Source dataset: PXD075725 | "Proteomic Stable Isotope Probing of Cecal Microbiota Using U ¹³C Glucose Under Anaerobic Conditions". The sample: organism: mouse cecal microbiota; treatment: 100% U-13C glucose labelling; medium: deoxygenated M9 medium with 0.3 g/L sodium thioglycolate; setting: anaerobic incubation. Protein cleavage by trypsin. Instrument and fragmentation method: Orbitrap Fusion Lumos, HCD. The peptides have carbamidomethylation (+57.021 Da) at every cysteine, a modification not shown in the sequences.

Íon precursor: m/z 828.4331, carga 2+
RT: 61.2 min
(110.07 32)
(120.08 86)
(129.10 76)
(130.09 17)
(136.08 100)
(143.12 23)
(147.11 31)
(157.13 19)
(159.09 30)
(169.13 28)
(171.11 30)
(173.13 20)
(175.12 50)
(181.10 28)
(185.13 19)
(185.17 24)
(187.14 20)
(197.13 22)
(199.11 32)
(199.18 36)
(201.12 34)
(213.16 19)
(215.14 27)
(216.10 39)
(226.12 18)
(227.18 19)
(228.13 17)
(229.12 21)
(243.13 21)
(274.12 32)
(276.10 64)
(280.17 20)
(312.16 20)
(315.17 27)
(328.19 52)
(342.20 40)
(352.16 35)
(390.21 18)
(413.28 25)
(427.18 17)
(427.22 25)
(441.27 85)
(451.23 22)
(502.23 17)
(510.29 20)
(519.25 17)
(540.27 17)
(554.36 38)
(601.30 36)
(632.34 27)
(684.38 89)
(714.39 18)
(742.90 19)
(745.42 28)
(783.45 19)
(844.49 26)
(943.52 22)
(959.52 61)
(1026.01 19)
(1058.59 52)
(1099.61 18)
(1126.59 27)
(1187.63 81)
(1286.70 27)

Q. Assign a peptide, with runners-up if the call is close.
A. GNPTVEVDVILESGAR - confident, 99%

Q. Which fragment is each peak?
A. y1 (175.12); internal SGA (216.10); internal VEV (328.19); b4-H2O (352.16); y4 (390.21); internal PTVE (427.22); internal DVIL (441.27); b5-H2O (451.23); y5 (519.25); y6 (632.34); y14 2+ (742.90); y7 (745.42); y8 (844.49); y9 (959.52); y10 (1058.59); y11 (1187.63); y12 (1286.70)

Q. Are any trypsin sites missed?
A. Missed cleavages: none.

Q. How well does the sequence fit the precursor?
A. Theory gives m/z 828.4336; the error is then -0.6 ppm.

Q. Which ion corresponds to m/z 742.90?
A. The ion at m/z 742.90 is y14 2+, corresponding to the last 14 residues (PTVEVDVILESGAR), charge 2+.

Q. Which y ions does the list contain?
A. y1, y4, y5, y6, y7, y8, y9, y10, y11, y12 and y14.